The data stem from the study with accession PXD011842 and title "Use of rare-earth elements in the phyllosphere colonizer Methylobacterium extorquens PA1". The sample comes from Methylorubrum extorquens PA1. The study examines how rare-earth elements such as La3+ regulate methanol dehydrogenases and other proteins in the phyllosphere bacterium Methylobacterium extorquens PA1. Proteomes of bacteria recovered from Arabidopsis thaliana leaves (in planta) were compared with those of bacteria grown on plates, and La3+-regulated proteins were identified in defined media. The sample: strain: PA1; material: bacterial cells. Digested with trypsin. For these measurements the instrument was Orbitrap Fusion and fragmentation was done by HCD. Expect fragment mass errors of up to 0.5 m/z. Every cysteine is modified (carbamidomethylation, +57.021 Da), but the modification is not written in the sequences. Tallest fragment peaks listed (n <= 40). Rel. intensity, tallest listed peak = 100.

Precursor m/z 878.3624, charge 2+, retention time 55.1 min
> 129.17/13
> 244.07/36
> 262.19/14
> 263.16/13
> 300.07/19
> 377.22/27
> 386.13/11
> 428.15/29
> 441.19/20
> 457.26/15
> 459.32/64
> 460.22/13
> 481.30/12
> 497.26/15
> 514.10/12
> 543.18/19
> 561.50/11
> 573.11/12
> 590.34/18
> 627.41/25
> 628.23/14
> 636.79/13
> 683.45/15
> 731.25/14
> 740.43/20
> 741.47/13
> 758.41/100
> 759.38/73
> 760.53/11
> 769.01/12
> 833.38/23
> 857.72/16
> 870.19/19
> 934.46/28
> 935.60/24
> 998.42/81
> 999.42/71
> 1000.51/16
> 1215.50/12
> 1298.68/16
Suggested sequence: KDSGAPAMPGGGGMGGM[Oxidation]DF, favoured; else KDSGAPAMPGGGGM[Oxidation]GGMDF, outside chance
Precursor neutral mass: 1754.710 Da
Ion assignments (first sequence): y3 +M[Oxidation]DF 428.15, y11 998.42, b2 +KD 244.07, b5 +SGA 459.32, b7 +PA 627.41, b8 +M 758.41, b5-H2O 441.19, b8-H2O 740.43, b5 isotope 460.22